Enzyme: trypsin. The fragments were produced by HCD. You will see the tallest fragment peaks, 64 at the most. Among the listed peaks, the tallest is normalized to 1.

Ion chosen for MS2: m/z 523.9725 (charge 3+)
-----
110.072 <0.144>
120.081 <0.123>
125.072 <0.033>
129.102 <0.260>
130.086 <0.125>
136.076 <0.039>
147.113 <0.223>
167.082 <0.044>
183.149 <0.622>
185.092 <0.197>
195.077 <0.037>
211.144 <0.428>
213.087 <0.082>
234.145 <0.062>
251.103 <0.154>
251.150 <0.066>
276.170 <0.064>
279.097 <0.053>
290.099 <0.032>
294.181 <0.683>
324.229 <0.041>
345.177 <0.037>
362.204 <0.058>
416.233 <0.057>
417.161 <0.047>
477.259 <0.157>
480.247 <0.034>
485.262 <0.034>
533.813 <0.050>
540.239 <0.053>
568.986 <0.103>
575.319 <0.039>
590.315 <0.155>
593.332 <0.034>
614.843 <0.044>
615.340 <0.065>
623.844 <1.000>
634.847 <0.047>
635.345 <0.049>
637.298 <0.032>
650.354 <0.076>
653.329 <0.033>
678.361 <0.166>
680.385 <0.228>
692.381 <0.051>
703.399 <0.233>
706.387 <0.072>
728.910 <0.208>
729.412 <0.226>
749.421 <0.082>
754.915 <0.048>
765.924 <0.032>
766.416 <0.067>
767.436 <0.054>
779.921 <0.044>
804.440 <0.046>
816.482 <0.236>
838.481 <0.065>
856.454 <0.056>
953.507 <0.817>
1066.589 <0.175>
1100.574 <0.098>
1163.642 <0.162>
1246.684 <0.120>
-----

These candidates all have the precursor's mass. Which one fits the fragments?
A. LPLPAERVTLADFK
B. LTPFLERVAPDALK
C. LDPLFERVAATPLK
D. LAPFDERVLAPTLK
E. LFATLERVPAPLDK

Best fit: A
The b and y ion matches total 11 for A, 2 for B, 2 for C, 2 for D and 3 for E.

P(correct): 0.99
Ions assigned: 623.844 is y11++; 294.181 is y2; 183.149 is a2; 211.144 is b2; 129.102 is y1-H2O; 703.399 is b13-H2O++; 680.385 is y12++; 729.412 is y13++ iso1; 147.113 is y1; 728.910 is y13++; 130.086 is y1-NH3; 120.081 is immonium F; 1246.684 is y11; 615.340 is y11-H2O++ iso1; 276.170 is y2-H2O; 416.233 is y11+++; 614.843 is y11-H2O++; 324.229 is b3; 575.319 is y10++; 480.247 is y4; 593.332 is y5